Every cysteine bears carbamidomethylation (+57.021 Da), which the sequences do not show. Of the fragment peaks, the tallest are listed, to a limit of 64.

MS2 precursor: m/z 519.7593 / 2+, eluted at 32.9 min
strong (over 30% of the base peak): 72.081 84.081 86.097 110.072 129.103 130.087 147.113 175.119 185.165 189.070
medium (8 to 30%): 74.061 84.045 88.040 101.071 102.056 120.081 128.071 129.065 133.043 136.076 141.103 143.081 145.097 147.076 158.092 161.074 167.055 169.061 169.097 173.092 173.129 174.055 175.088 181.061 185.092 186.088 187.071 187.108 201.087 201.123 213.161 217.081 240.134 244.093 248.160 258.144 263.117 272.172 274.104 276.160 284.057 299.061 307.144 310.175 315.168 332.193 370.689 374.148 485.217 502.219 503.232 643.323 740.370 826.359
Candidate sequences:
1) VLNDESAYK, probability 35%
Measured neutral mass: 1037.504 Da
Fragment assignments: 72.08 is imm. V | 84.05 is imm. E-H2O | 84.08 is imm. K-NH3 | 86.10 is imm. L/I | 88.04 is imm. D | 102.06 is imm. E | 129.10 is y_1-H2O | 130.09 is y_1-NH3 | 136.08 is imm. Y | 147.11 is y_1 | 185.17 is a_2 | 213.16 is b_2 | 310.18 is y_2 | 826.36 is y_7

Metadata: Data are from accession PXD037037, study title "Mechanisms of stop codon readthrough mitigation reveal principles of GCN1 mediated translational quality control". The study covers Caenorhabditis elegans and Homo sapiens. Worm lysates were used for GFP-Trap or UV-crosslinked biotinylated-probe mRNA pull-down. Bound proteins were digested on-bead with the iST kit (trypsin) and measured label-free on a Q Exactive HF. Cleavage enzyme: trypsin. Fragmentation was carried out by HCD, with Q Exactive HF as the instrument.